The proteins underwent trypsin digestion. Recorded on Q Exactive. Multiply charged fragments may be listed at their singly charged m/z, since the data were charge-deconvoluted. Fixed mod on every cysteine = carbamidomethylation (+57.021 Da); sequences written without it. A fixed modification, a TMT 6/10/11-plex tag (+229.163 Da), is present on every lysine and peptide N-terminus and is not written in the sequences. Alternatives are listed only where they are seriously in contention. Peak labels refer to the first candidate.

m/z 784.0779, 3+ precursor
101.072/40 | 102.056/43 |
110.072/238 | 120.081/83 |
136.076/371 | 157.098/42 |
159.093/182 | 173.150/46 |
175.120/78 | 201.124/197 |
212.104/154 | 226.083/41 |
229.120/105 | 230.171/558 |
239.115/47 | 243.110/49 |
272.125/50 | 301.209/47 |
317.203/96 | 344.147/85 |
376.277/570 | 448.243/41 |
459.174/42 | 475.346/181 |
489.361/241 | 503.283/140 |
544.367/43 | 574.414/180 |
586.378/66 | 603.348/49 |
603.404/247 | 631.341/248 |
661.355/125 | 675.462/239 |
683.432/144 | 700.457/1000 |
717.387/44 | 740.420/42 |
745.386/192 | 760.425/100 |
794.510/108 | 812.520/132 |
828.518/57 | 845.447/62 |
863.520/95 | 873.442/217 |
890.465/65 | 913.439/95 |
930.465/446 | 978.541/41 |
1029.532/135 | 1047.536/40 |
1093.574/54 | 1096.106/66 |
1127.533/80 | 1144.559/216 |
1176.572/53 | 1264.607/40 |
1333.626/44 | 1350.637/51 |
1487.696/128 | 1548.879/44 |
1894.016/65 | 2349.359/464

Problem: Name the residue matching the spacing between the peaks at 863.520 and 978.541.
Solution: Difference 115.021, in line with aspartate (D) (residue mass 115.027).

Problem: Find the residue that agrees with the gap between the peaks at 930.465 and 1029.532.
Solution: The observed gap, 99.067, agrees with the residue mass of valine (V), 99.068.

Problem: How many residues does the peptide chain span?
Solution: The peptide has 16 residues.

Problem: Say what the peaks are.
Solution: {"376.277": "y1 +K", "489.361": "y2 +L", "603.404": "y3 +N", "700.457": "y4 +P", "863.520": "y5 +Y", "978.541": "y6 +D", "1093.574": "y7 +D", "317.203": "b1 +S", "503.283": "b2 +W", "631.341": "b3 +Q", "745.386": "b4 +N", "873.442": "b5 +Q", "930.465": "b6 +G", "1029.532": "b7 +V", "1144.559": "b8 +D", "1487.696": "b11 +LDD", "586.378": "y3-17", "683.432": "y4-17", "913.439": "b6-17", "1127.533": "b8-17", "603.348": "a3", "717.387": "a4", "845.447": "a5", "157.098": "internal GV", "201.124": "internal DL-28", "212.104": "internal PN", "229.120": "internal DL", "243.110": "internal QN", "272.125": "internal GVD", "344.147": "internal DLD", "459.174": "internal DLDD", "101.072": "Imm-Q", "136.076": "Imm-Y", "159.093": "Imm-W", "230.171": "tag ion"}

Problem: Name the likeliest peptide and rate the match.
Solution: SWQNQGVDLDDYPNLK (confident, 99%)

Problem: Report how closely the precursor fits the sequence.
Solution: Theoretical m/z 784.0742; mass error +4.8 ppm.

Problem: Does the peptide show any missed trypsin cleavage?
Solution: No missed cleavages.